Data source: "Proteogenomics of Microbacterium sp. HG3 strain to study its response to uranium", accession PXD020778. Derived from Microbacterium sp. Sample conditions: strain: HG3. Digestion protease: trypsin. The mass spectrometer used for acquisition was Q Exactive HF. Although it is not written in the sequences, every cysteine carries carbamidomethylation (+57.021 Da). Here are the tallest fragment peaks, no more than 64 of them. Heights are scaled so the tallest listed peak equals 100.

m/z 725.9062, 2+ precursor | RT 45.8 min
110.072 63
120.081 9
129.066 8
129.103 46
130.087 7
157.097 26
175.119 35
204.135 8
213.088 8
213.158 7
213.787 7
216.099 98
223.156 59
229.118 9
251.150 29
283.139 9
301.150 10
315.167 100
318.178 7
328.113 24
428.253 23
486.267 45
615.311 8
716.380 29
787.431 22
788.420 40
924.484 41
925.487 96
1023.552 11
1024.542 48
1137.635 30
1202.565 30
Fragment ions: 175.12 is y1 | 716.38 is y6 | 787.43 is y7 | 924.48 is y8 | 1023.55 is y9 | 216.10 is b2 | 315.17 is b3 | 428.25 is b4 | 129.07 is int AG | 110.07 is immonium H
Rank 1: TNVLVHAGGIWQR
Probability: 0.90
Competing matches: none
Molecular formula: C65H103N21O17
Precursor mass error: +9.5 ppm
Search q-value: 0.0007